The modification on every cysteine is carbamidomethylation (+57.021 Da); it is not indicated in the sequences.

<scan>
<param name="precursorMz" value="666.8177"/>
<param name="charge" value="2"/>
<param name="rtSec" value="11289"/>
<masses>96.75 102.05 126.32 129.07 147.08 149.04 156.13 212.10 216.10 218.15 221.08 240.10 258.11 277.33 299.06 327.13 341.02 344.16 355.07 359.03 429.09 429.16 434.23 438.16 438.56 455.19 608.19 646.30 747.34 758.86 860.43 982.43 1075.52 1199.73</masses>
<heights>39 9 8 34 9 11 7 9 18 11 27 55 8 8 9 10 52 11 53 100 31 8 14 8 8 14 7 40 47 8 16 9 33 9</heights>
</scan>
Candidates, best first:
- EQSQITPDSEAK | confident
Mods: none | Formula: C54H89N15O24 | Monoisotopic mass: 1331.6205 Da | Backbone bonds with an ion: 6 of 11 | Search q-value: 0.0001 | Observed mass: 1331.621 Da | Order taken from the database: E1-Q2, S3-Q4, P7-D8, S9-E10, A11-K12
Ion assignments: 218.15 y2; 434.23 y4; 646.30 y6; 747.34 y7; 860.43 y8; 1075.52 y10; 258.11 b2; 240.10 b2-H2O; 327.13 b3-H2O; 455.19 b4-H2O; 102.05 a1; 344.16 internal-QSQ; 429.16 internal-PDSE

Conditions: Source species: Trichoplax sp. H2. The sample: material: whole animals. The proteins had been digested by trypsin. The spectra come from Q Exactive, and fragmentation was by HCD.